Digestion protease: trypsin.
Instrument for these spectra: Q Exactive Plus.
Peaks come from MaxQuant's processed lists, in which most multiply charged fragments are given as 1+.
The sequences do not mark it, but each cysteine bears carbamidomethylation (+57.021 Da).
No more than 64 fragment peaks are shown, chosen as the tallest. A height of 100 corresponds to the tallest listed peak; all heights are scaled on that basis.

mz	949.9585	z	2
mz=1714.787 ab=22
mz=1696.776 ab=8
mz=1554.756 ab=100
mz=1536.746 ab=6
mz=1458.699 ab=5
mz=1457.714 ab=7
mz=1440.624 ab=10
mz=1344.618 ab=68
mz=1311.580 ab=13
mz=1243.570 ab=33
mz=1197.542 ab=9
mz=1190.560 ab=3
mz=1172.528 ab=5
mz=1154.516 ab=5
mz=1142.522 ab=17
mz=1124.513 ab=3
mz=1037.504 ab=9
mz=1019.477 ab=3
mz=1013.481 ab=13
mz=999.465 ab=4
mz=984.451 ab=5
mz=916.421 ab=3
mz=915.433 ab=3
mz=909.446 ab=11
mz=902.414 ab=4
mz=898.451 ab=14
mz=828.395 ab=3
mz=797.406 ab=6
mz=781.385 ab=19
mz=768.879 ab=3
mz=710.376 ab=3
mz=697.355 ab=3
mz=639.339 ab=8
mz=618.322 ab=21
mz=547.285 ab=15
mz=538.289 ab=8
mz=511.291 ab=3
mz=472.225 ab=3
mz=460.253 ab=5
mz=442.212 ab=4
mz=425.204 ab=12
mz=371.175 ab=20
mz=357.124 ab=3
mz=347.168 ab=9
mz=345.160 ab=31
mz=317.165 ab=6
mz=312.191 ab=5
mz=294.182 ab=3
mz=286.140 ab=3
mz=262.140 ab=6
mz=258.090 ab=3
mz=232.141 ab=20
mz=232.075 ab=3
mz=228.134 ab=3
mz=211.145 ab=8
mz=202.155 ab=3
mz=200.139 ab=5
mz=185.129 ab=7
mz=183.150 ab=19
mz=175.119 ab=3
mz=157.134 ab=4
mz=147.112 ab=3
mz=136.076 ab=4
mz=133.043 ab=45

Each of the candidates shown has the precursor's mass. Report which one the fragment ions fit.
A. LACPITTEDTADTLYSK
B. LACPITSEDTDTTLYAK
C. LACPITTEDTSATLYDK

Option: C; peptide: LACPITTEDTSATLYDK.

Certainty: 99%
Ion assignments: 147.112 [y1]; 262.140 [y2]; 425.204 [y3]; 538.289 [y4]; 639.339 [y5]; 710.376 [y6]; 797.406 [y7]; 898.451 [y8]; 1013.481 [y9]; 1142.522 [y10]; 1243.570 [y11]; 1344.618 [y12]; 1457.714 [y13]; 1554.756 [y14]; 1714.787 [y15]; 185.129 [b2]; 345.160 [b3]; 442.212 [b4]; 1124.513 [y10-18]; 1536.746 [y14-18]; 768.879 [y14-18^2]; 1696.776 [y15-18]; 157.134 [a2]; 317.165 [a3]; 183.150 [internal-PI-28]; 211.145 [internal-PI]; 232.075 [internal-AC]; 258.090 [internal-CP]; 294.182 [internal-PIT-18]; 312.191 [internal-PIT]; 371.175 [internal-CPI]; 472.225 [internal-CPIT]; 133.043 [C(cam) immonium]; 136.076 [Y immonium]; 1458.699 [y13 isotope]